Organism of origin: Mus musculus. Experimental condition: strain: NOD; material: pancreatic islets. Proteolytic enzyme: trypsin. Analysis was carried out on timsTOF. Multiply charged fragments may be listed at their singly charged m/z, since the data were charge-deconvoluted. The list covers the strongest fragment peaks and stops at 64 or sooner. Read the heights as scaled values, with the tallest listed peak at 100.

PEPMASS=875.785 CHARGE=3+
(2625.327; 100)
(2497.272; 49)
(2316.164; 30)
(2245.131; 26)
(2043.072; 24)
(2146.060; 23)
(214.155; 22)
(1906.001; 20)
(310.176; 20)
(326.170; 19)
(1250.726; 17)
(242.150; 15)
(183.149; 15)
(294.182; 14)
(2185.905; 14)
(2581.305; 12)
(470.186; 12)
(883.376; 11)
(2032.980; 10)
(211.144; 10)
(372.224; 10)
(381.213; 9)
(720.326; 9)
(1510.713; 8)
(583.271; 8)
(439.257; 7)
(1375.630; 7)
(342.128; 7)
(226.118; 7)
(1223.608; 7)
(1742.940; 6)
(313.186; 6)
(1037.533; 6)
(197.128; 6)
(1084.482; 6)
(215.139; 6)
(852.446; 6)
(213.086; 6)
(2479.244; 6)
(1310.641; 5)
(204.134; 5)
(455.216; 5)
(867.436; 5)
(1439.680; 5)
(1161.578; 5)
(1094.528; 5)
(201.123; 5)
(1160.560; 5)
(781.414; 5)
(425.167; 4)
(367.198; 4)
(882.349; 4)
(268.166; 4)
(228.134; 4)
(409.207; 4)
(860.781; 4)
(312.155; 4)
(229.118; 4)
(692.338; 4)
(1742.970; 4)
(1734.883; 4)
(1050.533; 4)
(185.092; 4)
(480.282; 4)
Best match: [Carbamidomethyl]-APDELHYTYLDTFGRPVIVAYK (85%)
Modifications: carbamidomethylation on the N-terminus | Explained intensity: 60% | Bonds covered: 12 of 21 | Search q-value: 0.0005 | Organism: Mus musculus | Observed mass: 2624.333 Da | Order taken from the database: D3-E4, T8-D11, T12-V17
Labelled peaks: y2 310.18 | y3 381.21 | y4 480.28 | y11 1250.73 | y15 1742.94 | y16 1906.00 | y17 2043.07 | y21 2497.27 | b2 226.12 | b4 470.19 | b5 583.27 | b6 720.33 | b17 2032.98 | b18 2146.06 | b19 2245.13 | b20 2316.16 | b21 2479.24 | a6 692.34 | parent 2625.33 | internal-PD-CO 185.09 | internal-PV 197.13 | internal-LD-CO 201.12 | internal-PD 213.09 | internal-LD 229.12 | internal-PDE 342.13 | internal-PDEL 455.22